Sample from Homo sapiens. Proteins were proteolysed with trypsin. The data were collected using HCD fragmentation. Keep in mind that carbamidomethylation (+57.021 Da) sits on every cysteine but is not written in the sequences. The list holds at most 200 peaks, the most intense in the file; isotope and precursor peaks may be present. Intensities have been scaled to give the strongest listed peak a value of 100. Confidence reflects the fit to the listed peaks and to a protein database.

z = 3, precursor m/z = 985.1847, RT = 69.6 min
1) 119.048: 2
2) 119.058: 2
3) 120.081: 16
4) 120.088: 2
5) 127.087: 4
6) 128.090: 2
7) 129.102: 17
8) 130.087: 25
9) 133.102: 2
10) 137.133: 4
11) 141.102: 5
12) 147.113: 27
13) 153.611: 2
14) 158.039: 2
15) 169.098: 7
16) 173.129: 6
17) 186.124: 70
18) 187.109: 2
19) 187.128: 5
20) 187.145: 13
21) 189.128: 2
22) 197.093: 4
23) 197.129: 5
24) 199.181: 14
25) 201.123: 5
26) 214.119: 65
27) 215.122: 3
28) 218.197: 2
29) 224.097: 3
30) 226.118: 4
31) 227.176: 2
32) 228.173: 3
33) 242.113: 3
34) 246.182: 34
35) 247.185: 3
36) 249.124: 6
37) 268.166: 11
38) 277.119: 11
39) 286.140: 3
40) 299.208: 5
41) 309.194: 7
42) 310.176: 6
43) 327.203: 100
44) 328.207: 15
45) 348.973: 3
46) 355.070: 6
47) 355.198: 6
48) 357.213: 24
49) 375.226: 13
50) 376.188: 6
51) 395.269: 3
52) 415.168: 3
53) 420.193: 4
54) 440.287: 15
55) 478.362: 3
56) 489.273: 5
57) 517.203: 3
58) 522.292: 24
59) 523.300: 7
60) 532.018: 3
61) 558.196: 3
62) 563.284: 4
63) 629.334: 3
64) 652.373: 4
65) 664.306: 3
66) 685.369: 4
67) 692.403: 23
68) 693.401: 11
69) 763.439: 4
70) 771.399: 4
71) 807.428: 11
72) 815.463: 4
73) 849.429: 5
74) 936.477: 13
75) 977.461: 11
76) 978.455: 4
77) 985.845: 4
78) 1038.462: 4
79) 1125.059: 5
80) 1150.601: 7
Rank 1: [Acetyl]-NVLIFDLGGGTFDVSILTIEDGIFEVK
Confidence: 0.90
Order taken from the database: N1-L17, T18-I19, G22-I23
Peak annotations: 246.18 y2, 147.11 y1, 130.09 y1-NH3, 522.29 y4, 357.21 y3-H2O, 692.40 y6, 129.10 y1-H2O, 120.08 imm(F), 936.48 y8, 375.23 y3, 693.40 y6 isotope, 807.43 y7, 1150.60 y10, 523.30 y4 isotope, 376.19 int(IFD), 489.27 int(LIFD), 247.19 y2 isotope, 228.17 y2-H2O, 286.14 int(DLG)